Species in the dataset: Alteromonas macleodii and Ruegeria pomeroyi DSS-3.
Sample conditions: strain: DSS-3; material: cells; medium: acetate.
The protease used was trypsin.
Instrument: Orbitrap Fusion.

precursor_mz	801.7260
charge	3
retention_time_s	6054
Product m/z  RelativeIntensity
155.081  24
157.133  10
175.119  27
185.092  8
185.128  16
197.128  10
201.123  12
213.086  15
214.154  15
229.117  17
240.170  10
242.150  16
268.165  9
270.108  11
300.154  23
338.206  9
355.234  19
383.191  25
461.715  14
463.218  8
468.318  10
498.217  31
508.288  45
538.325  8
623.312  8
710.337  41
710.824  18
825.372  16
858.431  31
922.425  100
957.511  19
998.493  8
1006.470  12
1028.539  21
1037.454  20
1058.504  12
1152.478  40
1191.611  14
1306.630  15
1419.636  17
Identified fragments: 922.425: y8, 508.288: y4, 1152.478: y10, 498.217: internal PGIDD, 175.119: y1, 383.191: internal DPGI, 155.081: internal PG, 1037.454: y9, 355.234: b3, 1419.636: y13, 229.117: internal ID, 825.372: y7, 242.150: b2, 214.154: a2, 213.086: internal DP, 461.715: y8++, 201.123: internal LS, 270.108: internal DPG, 468.318: b4, 268.165: internal PGI, 338.206: b3-NH3, 538.325: b5-NH3, 185.092: internal DP-CO, 623.312: y5
Hits:
#1 QILLSSQVDPGIDDPDSDGIYR (0.99)
Calculated monoisotopic mass: 2402.1601 Da
Matched intensity: 66%
From protein: Lon protease (lon, Q5LQ83)
Residues: 47-68
Protein's organism: Ruegeria pomeroyi
Measured neutral mass: 2402.156 Da